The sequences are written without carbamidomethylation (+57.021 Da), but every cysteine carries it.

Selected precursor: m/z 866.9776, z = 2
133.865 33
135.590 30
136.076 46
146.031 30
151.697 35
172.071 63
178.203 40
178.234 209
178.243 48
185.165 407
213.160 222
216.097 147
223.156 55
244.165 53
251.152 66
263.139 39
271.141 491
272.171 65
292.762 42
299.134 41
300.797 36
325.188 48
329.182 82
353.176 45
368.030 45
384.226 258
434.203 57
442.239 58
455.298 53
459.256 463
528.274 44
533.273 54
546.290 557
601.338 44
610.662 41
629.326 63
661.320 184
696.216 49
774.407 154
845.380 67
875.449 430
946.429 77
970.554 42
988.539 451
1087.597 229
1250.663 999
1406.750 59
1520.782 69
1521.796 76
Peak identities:
ion	m/z
y11	1250.663
y5	546.290
int(VNG)	271.141
y4	459.256
y9	988.539
y8	875.449
a2	185.165
b4	384.226
y10	1087.597
b2	213.160
y6	661.320
y7	774.407
int(NT)	216.097
y14 isotope	1521.796
y14	1520.782
int(NG)	172.071
b6-NH3	629.326
y13	1406.750
int(NGVY)	434.203
imm Y	136.076
y5-H2O	528.274
int(SPN)	299.134
int(VY)	263.139
First choice: IVNGVYVITLDSPNTK
Probability: 0.99
Molecular formula: C78H129N19O25; Theoretical neutral mass: 1731.9407 Da; Explained intensity: 79%; Bonds covered: 11 of 15; Taxon: Trichoplusia ni; Precursor neutral mass: 1731.941 Da

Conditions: Species listed for the study: Spodoptera frugiperda and Trichoplusia ni. Experimental condition: strain: High Five; material: cells; extract: tryptic peptides, high pH reversed-phase prefractionated; method: MaxQuant Andromeda peak list, HCD FTMS. Digestion: trypsin. Fragment m/z values are singly charged equivalents where a charge could be assigned, and as recorded otherwise.